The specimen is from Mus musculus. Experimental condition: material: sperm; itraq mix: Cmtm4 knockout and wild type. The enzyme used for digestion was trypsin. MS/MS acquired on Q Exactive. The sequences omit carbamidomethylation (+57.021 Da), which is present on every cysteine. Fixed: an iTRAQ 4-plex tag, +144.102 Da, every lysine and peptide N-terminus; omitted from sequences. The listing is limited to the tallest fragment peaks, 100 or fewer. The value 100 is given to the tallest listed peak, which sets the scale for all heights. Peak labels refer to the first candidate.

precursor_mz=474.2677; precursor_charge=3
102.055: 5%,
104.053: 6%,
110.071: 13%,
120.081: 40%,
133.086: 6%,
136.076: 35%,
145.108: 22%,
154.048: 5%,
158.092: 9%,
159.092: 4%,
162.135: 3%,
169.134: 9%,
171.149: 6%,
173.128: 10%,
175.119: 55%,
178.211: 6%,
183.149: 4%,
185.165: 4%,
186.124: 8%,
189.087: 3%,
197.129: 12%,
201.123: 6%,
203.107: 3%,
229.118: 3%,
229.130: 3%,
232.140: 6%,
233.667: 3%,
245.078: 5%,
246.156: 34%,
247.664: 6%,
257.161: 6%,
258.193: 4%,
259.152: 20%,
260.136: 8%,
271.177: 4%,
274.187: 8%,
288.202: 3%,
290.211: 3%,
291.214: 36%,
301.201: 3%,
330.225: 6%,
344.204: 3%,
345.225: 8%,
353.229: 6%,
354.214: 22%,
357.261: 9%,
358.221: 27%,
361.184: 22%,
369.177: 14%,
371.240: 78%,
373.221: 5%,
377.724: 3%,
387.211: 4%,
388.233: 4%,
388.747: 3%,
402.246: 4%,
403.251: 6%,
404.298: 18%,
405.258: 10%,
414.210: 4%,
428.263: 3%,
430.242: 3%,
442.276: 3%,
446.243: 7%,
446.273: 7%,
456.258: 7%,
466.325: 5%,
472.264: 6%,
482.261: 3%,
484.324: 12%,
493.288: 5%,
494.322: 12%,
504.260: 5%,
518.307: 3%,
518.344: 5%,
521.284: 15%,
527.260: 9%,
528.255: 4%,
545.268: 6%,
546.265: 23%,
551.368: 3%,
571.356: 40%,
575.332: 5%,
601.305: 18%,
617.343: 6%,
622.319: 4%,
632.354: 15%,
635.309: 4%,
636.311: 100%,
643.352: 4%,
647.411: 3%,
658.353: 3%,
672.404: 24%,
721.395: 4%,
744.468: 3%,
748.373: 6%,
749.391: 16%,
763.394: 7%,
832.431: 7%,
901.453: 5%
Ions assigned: y1 +R = 175.119, y2 +V = 274.187, y3 +P = 371.240, y3^2 = 186.124, y4 +I = 484.324, y5 +S = 571.356, y6 +T = 672.404, b1 +N = 259.152, b2 +V = 358.221, b3 +Y = 521.284, b4 +D = 636.311, b5 +L = 749.391, y1-NH3 = 158.092, y2-NH3 = 257.161, y3-H2O = 353.229, y3-NH3 = 354.214, b3-NH3 = 504.260, b6-H2O = 832.431, a2 = 330.225, a3 = 493.288, a5 = 721.395, internal-PV-CO = 169.134, internal-SI-CO = 173.128, internal-TS = 189.087, internal-PV = 197.129, internal-SI = 201.123, internal-DL = 229.118, Y immonium = 136.076, whole tag = 145.108
Best candidate: NVYDLTSIPVR (confidence 99%)
Modifications: only the fixed ones; Chemical formula: C61[13C]3H105N16[15N]O19; Calculated monoisotopic mass: 1419.7844 Da; Precursor mass error: -2.2 ppm; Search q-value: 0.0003; Species: Mus musculus; Observed mass: 1419.781 Da; Residues the ladder does not order: none